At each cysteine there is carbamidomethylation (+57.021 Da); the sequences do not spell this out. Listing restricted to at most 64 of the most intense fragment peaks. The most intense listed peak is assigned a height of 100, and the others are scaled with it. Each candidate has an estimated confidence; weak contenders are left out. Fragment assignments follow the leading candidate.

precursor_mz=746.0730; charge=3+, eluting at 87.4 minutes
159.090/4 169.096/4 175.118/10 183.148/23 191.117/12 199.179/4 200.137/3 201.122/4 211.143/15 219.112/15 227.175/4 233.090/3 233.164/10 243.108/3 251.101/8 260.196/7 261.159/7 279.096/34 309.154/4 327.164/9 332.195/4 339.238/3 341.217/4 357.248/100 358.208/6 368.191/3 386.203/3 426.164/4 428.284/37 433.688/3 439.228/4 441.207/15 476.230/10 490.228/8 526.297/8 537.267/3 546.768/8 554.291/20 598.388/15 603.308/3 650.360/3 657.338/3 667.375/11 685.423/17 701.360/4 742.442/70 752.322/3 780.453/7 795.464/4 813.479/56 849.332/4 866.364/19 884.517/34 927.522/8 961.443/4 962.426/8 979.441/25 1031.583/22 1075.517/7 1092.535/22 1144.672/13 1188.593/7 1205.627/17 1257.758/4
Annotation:
y3	357.248
y8	742.442
y9	813.479
y4	428.284
b2	279.096
y10	884.517
b8	979.441
PI-CO internal	183.148
b9	1092.535
y11	1031.583
PTQNI internal	554.291
b7	866.364
y7	685.423
y6	598.388
PTQN internal	441.207
PI internal	211.143
FA internal	219.112
y12	1144.672
FA-CO internal	191.117
PTQNIL internal	667.375
LF-CO internal	233.164
PTQ internal	327.164
a2	251.101
b8-NH3	962.426
LF internal	261.159
y2	260.196
b10-NH3	1188.593
PTQ-H2O internal	309.154
AP internal	169.096
b3	426.164
b8-H2O	961.443
IL internal	227.175
IL-CO internal	199.179
b7-NH3	849.332
NIL internal	341.217
LFA internal	332.195
y9-H2O	795.464
y13	1257.758
b6	752.322
y3-H2O	339.238
QN internal	243.108
Ranked matches:
1. YDFPTQNILLFAAGSGLAPIK	near certain
Modified residues: none
Monoisotopic mass: 2235.1940 Da
Bonds covered: 15 of 20
Protein: Oxidoreductase FAD/NAD(P)-binding domain-containing protein (PTTT1_LOCUS20174, A0A8J9SUX6)
Position in protein: 117-137
Species: Phaeodactylum tricornutum
Precursor neutral mass: 2235.197 Da
Stretches of unproven order: Y1-D2, P4-Q6, G16-L17, I20-K21

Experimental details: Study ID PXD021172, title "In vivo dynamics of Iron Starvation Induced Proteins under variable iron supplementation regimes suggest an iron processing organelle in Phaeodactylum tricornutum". The sample was obtained from Phaeodactylum tricornutum. Sample conditions: material: cells. Digestion enzyme: trypsin. The experiment used Q Exactive Plus as its mass spectrometer.